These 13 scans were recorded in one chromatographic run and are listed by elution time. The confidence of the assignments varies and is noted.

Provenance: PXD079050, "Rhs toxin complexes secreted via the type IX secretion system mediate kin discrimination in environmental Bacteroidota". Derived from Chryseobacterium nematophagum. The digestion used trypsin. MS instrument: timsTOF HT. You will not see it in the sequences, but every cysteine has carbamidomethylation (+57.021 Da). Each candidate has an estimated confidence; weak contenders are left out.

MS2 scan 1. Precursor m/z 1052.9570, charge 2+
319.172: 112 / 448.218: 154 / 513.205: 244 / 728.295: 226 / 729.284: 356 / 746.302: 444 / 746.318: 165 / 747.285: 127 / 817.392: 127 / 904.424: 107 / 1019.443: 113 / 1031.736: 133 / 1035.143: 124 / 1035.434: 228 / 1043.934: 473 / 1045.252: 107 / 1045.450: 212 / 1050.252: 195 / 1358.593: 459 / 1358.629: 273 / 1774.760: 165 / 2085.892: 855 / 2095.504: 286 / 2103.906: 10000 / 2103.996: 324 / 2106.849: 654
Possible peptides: {"NNTSNSQPQNN[Deamidated]SNQQQSGR at M+1": "90%"}
Intensity explained: 77%; Precursor neutral mass: 2103.899 Da (M+1 peak); Order taken from the database: N1-T3, S4-Q7, P8-N10, N13-Q16, S17-R19
Assigned peaks: 319.172 (y3), 513.205 (b5-18), 728.295 (b7-18), 729.284 (b7-17), 746.302 (b7), 817.392 (y7), 904.424 (y8), 1019.443 (y9), 1043.934 (precursor-17(2+)), 1358.593 (y12), 1774.760 (y16), 2103.906 (precursor)

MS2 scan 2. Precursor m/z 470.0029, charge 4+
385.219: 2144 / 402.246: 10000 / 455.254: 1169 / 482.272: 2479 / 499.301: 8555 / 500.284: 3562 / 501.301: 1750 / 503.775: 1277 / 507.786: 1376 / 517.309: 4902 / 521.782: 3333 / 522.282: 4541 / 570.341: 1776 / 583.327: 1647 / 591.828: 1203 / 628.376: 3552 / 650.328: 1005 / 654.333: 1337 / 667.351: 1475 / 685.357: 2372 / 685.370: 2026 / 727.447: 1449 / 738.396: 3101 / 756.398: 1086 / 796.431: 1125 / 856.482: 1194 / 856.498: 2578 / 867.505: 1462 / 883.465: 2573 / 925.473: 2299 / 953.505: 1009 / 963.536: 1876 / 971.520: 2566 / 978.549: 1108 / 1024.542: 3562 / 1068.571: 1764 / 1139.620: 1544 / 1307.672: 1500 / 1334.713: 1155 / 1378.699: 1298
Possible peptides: {"IRTEKVEN[Ammonia-loss]APADAPNIR": "75%"}
Precursor neutral mass: 1875.982 Da
Assigned peaks: 385.219 (y3-17), 402.246 (y3), 482.272 (b4-18), 499.301 (y4), 500.284 (b4), 503.775 (b9-18(2+)), 570.341 (y5), 628.376 (b5), 654.333 (b12(2+)), 667.351 (y6-18), 685.357 (y6), 727.447 (b6), 738.396 (y7-18), 756.398 (y7), 856.482 (b7), 953.505 (b8), 1024.542 (b9), 1307.672 (b12), 1378.699 (b13)

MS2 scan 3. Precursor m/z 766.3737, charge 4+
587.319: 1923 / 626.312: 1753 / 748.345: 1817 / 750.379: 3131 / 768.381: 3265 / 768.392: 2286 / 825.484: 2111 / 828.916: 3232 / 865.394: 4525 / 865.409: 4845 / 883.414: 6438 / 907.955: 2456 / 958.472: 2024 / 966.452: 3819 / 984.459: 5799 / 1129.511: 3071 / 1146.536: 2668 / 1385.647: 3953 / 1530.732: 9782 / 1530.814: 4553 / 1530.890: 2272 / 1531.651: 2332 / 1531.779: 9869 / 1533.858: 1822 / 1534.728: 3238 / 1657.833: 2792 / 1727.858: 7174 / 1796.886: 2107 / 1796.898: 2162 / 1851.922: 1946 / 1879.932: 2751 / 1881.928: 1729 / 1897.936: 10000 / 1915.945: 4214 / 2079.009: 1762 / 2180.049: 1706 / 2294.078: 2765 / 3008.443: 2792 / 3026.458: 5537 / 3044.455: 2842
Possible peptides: {"VTVKPN[Deamidated]GKPVM[Oxidation]ENTSGASTYTDYTGVNSK": "80%"}
Precursor neutral mass: 3061.466 Da
Assigned peaks: 587.319 (y6-18), 750.379 (y7-18), 768.392 (y7), 825.484 (b8), 828.916 (b16(2+)), 865.409 (y8-18), 883.414 (y8), 907.955 (b18(2+)), 958.472 (b19(2+)), 966.452 (y9-18), 984.459 (y9), 1129.511 (y10-18), 1727.858 (b17), 1796.886 (b18-18), 1897.936 (b19-18), 1915.945 (b19), 2079.009 (b20), 2180.049 (b21)

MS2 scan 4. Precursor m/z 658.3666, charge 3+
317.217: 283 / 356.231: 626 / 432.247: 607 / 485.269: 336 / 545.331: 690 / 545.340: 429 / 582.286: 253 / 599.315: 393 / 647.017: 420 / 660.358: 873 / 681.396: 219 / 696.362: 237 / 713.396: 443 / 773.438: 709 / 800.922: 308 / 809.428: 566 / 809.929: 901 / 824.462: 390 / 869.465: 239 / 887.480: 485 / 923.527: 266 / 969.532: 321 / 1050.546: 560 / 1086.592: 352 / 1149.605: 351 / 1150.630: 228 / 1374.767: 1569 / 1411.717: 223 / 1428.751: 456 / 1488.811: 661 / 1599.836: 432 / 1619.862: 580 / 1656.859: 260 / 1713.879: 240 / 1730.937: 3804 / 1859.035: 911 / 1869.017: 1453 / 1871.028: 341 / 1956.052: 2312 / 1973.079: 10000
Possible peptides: {"NKIENPKVYNLDIN[Deamidated]GLK": "99%"}
Intensity explained: 81%; Precursor neutral mass: 1972.078 Da; Order taken from the database: L16-K17
Assigned peaks: 317.217 (y3), 356.231 (b3), 432.247 (y4), 485.269 (b4), 545.331 (y5), 582.286 (b5-17), 599.315 (b5), 660.358 (y6), 696.362 (b6), 773.438 (y7), 800.922 (y14-17(2+)), 809.428 (y14(2+)), 809.929 (y14(2+) iso1), 824.462 (b7), 869.465 (y8-18), 887.480 (y8), 923.527 (b8), 1050.546 (y9), 1086.592 (b9), 1149.605 (y10), 1374.767 (y12), 1411.717 (b12-17), 1428.751 (b12), 1488.811 (y13), 1599.836 (y14-18), 1656.859 (b14), 1713.879 (b15), 1730.937 (y15), 1859.035 (y16), 1973.079 (precursor)

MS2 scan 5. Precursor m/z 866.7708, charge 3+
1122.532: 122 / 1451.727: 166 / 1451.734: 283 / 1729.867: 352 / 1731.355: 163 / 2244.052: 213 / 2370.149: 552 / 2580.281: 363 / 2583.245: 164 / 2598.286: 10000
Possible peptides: {"NLKNDAVDIYPSQVKDMMTISSK at M+1": "45%", "NLKN[Deamidated]DAVDIYPSQVKDMMTISSK": "5%"}
Precursor neutral mass: 2597.291 Da (M+1 peak)
Assigned peaks, taking the likeliest candidate: 1122.532 (y10-17), 1451.727 (y13), 2370.149 (y21)

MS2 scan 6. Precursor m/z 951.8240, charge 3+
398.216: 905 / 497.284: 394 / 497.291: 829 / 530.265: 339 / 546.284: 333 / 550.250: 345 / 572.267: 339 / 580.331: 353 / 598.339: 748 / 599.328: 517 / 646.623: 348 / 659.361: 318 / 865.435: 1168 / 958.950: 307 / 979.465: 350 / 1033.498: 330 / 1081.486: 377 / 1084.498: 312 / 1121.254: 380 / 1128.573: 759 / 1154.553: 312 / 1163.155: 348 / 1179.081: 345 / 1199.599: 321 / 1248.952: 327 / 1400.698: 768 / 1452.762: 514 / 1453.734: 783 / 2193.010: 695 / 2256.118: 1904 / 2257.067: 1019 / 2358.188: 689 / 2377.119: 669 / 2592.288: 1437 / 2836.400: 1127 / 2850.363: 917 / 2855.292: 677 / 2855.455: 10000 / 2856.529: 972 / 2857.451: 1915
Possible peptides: {"FIHVTPVNLSTN[Deamidated]Q[Deamidated]PTMQGNIIHAYR": "35%", "FIHVTPVN[Deamidated]LSTNQ[Deamidated]PTMQGNIIHAYR": "30%", "FIHVTPVN[Deamidated]LSTN[Deamidated]QPTMQGNIIHAYR": "15%"}
Precursor neutral mass: 2852.450 Da
Assigned peaks, taking the likeliest candidate: 398.216 (b3), 497.284 (b4), 546.284 (y4), 580.331 (b5-18), 598.339 (b5), 659.361 (y5), 1128.573 (y20(2+)), 1179.081 (y21(2+)), 1400.698 (y12), 1453.734 (b13), 2256.118 (y20)

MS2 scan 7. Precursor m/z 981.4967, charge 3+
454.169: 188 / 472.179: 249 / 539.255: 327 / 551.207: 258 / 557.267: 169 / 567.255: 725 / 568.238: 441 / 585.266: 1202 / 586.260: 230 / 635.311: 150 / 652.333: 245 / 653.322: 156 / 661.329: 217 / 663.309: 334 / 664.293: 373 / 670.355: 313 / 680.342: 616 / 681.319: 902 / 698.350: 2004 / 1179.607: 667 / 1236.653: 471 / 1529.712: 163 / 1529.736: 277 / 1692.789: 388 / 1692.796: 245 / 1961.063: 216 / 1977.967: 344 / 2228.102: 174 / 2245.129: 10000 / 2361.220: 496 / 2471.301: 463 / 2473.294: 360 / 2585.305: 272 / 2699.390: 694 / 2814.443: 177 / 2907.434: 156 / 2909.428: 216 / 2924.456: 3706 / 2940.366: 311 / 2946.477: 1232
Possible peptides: {"QN[Deamidated]NNLIPGIATLYPHKYDIDANNQSK": "25%", "QNN[Deamidated]NLIPGIATLYPHKYDIDANNQSK": "25%", "QNNN[Deamidated]LIPGIATLYPHKYDIDANNQSK": "20%", "Q[Deamidated]NNNLIPGIATLYPHKYDIDANNQSK": "15%"}
Precursor neutral mass: 2941.468 Da
Assigned peaks, taking the likeliest candidate: 454.169 (b4-18), 472.179 (b4), 557.267 (a5), 567.255 (b5-18), 568.238 (b5-17), 585.266 (b5), 661.329 (y6), 670.355 (a6), 680.342 (b6-18), 681.319 (b6-17), 698.350 (b6), 1179.607 (y21(2+)), 1529.736 (y13), 1692.796 (y14), 1977.967 (y17), 2228.102 (y20-17), 2245.129 (y20), 2471.301 (y22), 2699.390 (y24), 2814.443 (y25)

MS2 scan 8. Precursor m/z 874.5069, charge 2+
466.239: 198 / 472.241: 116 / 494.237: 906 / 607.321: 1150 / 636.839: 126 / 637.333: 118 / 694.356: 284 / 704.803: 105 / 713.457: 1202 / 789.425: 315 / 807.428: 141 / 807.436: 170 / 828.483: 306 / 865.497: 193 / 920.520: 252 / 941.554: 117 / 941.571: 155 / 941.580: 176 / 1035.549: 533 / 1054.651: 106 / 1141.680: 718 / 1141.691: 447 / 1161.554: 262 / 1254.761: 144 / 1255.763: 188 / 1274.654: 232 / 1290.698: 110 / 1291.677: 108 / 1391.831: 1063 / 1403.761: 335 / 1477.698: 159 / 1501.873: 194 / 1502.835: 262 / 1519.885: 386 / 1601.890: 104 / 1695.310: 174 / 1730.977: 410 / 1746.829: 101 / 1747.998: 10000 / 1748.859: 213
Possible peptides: {"N[Deamidated]IQHISIIDPTGIVVK": "85%", "NIQ[Deamidated]HISIIDPTGIVVK": "10%"}
Intensity explained: 87%; Precursor neutral mass: 1746.999 Da; Order taken from the database: N1-I2, P10-I13
Assigned peaks, taking the likeliest candidate: 466.239 (a4), 494.237 (b4), 607.321 (b5), 636.839 (b12-18(2+)), 637.333 (b12-17(2+)), 694.356 (b6), 713.457 (y7), 789.425 (b7-18), 807.436 (b7), 828.483 (y8), 865.497 (precursor-18(2+)), 920.520 (b8), 941.571 (y9), 1035.549 (b9), 1054.651 (y10), 1141.680 (y11), 1254.761 (y12), 1255.763 (y12 iso1), 1391.831 (y13), 1403.761 (b13), 1501.873 (y14-18), 1502.835 (b14), 1519.885 (y14), 1601.890 (b15), 1747.998 (precursor)

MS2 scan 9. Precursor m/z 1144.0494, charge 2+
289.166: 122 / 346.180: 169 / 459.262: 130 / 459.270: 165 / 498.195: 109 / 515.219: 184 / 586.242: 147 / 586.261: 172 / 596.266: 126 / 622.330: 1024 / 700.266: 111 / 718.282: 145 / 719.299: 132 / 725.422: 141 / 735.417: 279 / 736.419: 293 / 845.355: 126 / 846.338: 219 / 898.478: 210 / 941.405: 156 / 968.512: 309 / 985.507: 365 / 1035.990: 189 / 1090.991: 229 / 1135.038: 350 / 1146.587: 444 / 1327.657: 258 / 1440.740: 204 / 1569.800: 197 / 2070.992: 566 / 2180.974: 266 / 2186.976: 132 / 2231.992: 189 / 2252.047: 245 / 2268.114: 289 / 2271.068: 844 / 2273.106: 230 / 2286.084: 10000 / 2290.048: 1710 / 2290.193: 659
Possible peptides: {"NTNGQAMQ[Deamidated]IDNLSYIYLGNR at M+1": "90%"}
Intensity explained: 70%; Precursor neutral mass: 2286.084 Da (M+1 peak); Order taken from the database: N1-T2, N3-Q5, D10-L12, N19-R20
Assigned peaks: 289.166 (y2), 346.180 (y3), 459.270 (y4), 498.195 (b5-17), 515.219 (b5), 586.261 (b6), 622.330 (y5), 700.266 (b7-17), 735.417 (y6), 736.419 (y6 iso1), 846.338 (b8), 898.478 (y7), 941.405 (b9-18), 985.507 (y8), 1035.990 (y18(2+)), 1135.038 (precursor-17(2+)), 1327.657 (y11), 1440.740 (y12), 1569.800 (y13), 2070.992 (y18), 2286.084 (precursor)

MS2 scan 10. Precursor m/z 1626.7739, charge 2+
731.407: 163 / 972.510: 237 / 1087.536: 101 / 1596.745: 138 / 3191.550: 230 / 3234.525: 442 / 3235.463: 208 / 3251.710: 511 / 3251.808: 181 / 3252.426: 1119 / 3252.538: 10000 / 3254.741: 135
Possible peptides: {"VQTALQSMLN[Deamidated]GFYDSGTNFPANYSIDIQR at M+1": "20%", "VQTALQSMLN[Deamidated]GFYDSGTN[Deamidated]FPANYSIDIQR": "20%", "VQTALQSMLN[Deamidated]GFYDSGTNFPAN[Deamidated]YSIDIQR": "15%"}
Precursor neutral mass: 3251.533 Da (M+1 peak)
Assigned peaks, taking the likeliest candidate: 731.407 (y6), 972.510 (b9), 1087.536 (b10)

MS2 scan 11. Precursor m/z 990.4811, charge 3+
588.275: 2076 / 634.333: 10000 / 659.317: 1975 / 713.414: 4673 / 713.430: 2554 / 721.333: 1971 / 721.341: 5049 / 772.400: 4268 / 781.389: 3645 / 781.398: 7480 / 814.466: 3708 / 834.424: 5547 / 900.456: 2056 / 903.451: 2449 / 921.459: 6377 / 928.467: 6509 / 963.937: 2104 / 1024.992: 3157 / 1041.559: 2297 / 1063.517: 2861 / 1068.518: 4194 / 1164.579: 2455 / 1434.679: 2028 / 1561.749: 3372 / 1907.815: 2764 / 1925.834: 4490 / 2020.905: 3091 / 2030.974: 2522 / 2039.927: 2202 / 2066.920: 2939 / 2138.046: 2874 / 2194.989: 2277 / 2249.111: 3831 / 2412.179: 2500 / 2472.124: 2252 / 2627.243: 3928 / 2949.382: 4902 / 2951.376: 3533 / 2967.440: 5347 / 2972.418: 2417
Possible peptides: {"DILTDYLSPEFIQDM[Oxidation]Q[Deamidated]TQTPEQIVK": "65%", "DILTDYLSPEFIQDM[Oxidation]QTQ[Deamidated]TPEQIVK": "15%"}
Precursor neutral mass: 2968.421 Da
Assigned peaks, taking the likeliest candidate: 713.414 (y6), 721.341 (b6), 814.466 (y7), 834.424 (b7), 903.451 (b8-18), 921.459 (b8), 1024.992 (y17(2+)), 1068.518 (y18(2+)), 1434.679 (y12), 2030.974 (y17-18), 2249.111 (y19), 2412.179 (y20)

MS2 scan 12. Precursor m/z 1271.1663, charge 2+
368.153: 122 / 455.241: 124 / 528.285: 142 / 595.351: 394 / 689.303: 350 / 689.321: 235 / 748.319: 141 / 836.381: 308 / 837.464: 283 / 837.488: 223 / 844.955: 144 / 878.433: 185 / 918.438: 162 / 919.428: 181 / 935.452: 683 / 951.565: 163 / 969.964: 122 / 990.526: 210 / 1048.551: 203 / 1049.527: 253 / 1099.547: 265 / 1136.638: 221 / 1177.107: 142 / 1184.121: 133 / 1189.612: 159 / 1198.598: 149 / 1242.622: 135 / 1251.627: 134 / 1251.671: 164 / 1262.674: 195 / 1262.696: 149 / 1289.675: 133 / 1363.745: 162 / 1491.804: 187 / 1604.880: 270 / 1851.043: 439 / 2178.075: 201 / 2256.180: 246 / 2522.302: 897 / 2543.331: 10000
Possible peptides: {"AVNTSTDFVIQLDNAIKN[Deamidated]SYVVK at M+1": "90%"}
Intensity explained: 18%; Precursor neutral mass: 2540.318 Da (M+1 peak); Order taken from the database: A1-N3, T4-D7, Q11-L12, N14-A15, I16-N18, S19-K23
Assigned peaks: 595.351 (y5), 689.303 (b7), 836.381 (b8), 918.438 (b9-17), 935.452 (b9), 951.565 (y8), 1048.551 (b10), 1136.638 (y10), 1177.107 (y21-17(2+)), 1251.671 (y11), 1289.675 (b12), 2178.075 (b20-18), 2256.180 (y20)

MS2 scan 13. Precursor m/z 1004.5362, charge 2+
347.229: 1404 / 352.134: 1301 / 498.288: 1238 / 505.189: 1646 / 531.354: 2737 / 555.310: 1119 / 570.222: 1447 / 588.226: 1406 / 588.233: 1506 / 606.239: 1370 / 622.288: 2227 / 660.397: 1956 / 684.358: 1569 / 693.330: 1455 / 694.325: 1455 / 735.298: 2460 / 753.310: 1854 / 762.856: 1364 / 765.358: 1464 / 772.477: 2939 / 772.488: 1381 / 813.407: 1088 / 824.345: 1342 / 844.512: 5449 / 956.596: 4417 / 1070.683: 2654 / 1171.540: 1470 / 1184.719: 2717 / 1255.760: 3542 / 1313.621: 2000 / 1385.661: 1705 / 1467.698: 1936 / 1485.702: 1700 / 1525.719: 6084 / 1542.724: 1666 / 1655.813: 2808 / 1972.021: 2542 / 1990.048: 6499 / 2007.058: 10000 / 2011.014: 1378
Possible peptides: {"SDSNTTFANLIALQ[Deamidated]ALTVK": "98%"}
Intensity explained: 32%; Precursor neutral mass: 2007.058 Da; Order taken from the database: S1-T5, A12-L13, A15-L16, T17-K19
Assigned peaks: 347.229 (y3), 505.189 (b5), 531.354 (y5), 588.226 (b6-18), 606.239 (b6), 660.397 (y6), 735.298 (b7-18), 753.310 (b7), 824.345 (b8), 844.512 (y8), 1070.683 (y10), 1184.719 (y11), 1255.760 (y12)